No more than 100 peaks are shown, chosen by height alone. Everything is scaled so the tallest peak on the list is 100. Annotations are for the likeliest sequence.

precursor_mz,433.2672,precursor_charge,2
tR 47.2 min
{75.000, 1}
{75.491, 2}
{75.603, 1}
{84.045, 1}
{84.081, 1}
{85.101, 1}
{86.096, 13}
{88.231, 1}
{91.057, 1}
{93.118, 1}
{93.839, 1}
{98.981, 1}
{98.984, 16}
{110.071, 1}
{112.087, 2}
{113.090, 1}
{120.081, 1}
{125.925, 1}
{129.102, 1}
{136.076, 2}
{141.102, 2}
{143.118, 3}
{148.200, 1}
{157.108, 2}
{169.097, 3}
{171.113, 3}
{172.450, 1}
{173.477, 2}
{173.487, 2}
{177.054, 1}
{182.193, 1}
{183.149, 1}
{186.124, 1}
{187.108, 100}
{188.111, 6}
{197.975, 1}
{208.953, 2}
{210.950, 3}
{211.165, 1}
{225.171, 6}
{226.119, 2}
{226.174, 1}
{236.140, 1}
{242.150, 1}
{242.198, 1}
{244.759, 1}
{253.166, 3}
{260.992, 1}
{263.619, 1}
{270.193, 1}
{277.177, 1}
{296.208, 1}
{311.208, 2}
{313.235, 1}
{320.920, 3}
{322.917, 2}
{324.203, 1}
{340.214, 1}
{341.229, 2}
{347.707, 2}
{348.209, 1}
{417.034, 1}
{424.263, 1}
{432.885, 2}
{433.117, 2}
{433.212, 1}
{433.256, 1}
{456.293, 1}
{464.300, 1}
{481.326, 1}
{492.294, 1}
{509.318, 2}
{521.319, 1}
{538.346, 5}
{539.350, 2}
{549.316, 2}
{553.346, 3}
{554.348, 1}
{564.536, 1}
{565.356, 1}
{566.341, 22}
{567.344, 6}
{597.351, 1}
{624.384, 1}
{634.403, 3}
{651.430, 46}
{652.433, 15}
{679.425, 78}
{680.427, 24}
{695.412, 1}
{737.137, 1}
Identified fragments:
  187.11 y2+ +PA
  270.19 b2+ +RL
  341.23 b3+ +A
  509.32 b5+ +PA
  566.34 b6+ +G
  679.43 b7+ +I
  340.21 b7++
  169.10 y2-H2O+
  253.17 b2-NH3+
  324.20 b3-NH3+
  492.29 b5-NH3+
  549.32 b6-NH3+
  242.20 a2+
  313.24 a3+
  481.33 a5+
  538.35 a6+
  651.43 a7+
  424.26 p-H2O++
  143.12 int. GI-CO
  171.11 int. GI
  226.12 int. PAG
  242.15 int. AGI
  86.10 immonium L/I
  112.09 immonium R-NH3
  188.11 y2+ M+1
  539.35 a6+ M+1
  567.34 b6+ M+1
  652.43 a7+ M+1
  680.43 b7+ M+1
Proposed peptides:
#1 RLAPAGIPA (fairly confident)
Chemical formula: C39H68N12O10
Theoretical neutral mass: 864.5181 Da
Error: +2.0 ppm
Share of listed intensity explained: 79%
Bond coverage: 5 of 8
Taxon: Homo sapiens
Observed mass: 864.520 Da
Residues the ladder does not order: R1-L2, P4-A5, P8-A9

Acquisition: Derived from Homo sapiens. Recorded for this sample: run type: fraction series; strain: SK-N-MC expressing HLA-A*02:01; material: cells; health: Ewing sarcoma; treatment: interferon gamma; dose: 100 IU/mL; time: 24 h; extract: HLA class I peptides (bb7.2 immunoprecipitation); fraction: 5. The peptides went into the measurement without being digested by a protease. Instrument: Orbitrap Fusion (fragmentation by HCD).